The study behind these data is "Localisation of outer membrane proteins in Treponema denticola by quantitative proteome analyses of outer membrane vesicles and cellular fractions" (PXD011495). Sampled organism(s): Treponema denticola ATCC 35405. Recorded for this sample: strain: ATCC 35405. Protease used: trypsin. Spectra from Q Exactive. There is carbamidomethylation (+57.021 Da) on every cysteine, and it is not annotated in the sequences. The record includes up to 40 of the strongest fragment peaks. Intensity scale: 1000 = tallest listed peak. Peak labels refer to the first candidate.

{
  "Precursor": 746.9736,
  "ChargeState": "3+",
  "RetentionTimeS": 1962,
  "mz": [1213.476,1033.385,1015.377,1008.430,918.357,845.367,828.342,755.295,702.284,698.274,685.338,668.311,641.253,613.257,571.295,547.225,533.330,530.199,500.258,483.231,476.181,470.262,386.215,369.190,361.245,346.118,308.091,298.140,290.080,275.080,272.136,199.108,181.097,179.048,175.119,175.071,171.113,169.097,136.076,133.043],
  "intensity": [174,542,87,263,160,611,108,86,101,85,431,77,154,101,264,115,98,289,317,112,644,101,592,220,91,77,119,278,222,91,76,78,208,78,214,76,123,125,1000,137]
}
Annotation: 175.119 y1 +R | 386.215 y3 +PN | 500.258 y4 +N | 571.295 y5 +A | 685.338 y6 +N | 845.367 y7 +C | 1008.430 y8 +Y | 641.253 b6 | 698.274 b7 +G | 755.295 b8 +G | 918.357 b9 +Y | 1033.385 b10 +D | 272.136 y2-NH3 | 369.190 y3-NH3 | 483.231 y4-NH3 | 668.311 y6-NH3 | 828.342 y7-NH3 | 1015.377 b10-H2O | 1213.476 b12-H2O | 175.071 a2 | 613.257 a6 | 171.113 internal-PT-CO | 181.097 internal-PT-H2O | 199.108 internal-PT | 275.080 internal-CN | 346.118 internal-CNA | 133.043 Imm-C(cam) | 136.076 Imm-Y
Peptide call: DSETAHGGYDPTYCNANPNR (99%)
Formula: C91H131N29O36S; Monoisotopic mass: 2237.9032 Da; Backbone bonds with an ion: 12 of 19; Protein: Glycine reductase complex selenoprotein GrdB2 (grdB-2, Q73KU8); Organism: Treponema denticola